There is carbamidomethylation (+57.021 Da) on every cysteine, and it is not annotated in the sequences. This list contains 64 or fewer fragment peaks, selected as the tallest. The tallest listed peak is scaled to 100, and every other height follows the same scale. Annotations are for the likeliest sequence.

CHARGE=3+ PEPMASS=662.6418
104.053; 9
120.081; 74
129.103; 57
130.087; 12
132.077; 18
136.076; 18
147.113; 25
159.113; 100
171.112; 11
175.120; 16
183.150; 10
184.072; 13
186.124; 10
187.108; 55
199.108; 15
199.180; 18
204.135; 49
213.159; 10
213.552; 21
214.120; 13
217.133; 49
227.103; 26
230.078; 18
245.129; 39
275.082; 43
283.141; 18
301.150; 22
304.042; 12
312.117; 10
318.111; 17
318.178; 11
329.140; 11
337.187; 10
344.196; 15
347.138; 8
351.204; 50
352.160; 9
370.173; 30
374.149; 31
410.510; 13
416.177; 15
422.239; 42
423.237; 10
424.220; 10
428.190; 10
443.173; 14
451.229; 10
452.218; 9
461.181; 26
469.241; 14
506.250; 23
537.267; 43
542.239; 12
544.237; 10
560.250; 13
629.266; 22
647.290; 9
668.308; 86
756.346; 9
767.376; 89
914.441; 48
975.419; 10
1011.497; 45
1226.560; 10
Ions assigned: 147.113: y1+ +K | 204.135: y2+ +G | 351.204: y3+ +F | 422.239: y4+ +A | 537.267: y5+ +D | 668.308: y6+ +M | 767.376: y7+ +V | 914.441: y8+ +F | 1011.497: y9+ +P | 506.250: y9++ | 187.108: b2+ +SV | 301.150: b3+ +N | 461.181: b4+ +C | 560.250: b5+ +V | 975.419: b9+ | 129.103: y1-H2O+ | 130.087: y1-NH3+ | 186.124: y2-H2O+ | 283.141: b3-H2O+ | 443.173: b4-H2O+ | 542.239: b5-H2O+ | 629.266: b6-H2O+ | 159.113: a2+ | 214.120: internal VN | 217.133: internal PF-CO | 230.078: internal ND | 245.129: internal PF | 275.082: internal NC | 318.111: internal MDA | 344.196: internal PFV | 347.138: internal CVS | 374.149: internal VNC | 416.177: internal SVND | 104.053: imm. M | 120.081: imm. F
Sequence: SVNCVSVNDPFVMDAFGK - secure, 99%
Modifications: only the fixed ones; Elemental formula: C86H132N22O28S2; Calculated monoisotopic mass: 1984.9023 Da; Stretches of unproven order: S1-V2, S6-D9

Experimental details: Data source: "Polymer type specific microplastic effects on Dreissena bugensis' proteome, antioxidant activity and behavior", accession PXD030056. The sample was sourced from Dreissena rostriformis bugensis. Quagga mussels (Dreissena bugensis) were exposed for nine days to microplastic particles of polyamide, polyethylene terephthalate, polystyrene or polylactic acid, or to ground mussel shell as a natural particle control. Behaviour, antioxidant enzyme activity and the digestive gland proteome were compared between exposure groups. Recorded for this sample: material: digestive gland. The protein sample was treated with trypsin for digestion. Mass spectrometer used: Q Exactive HF-X.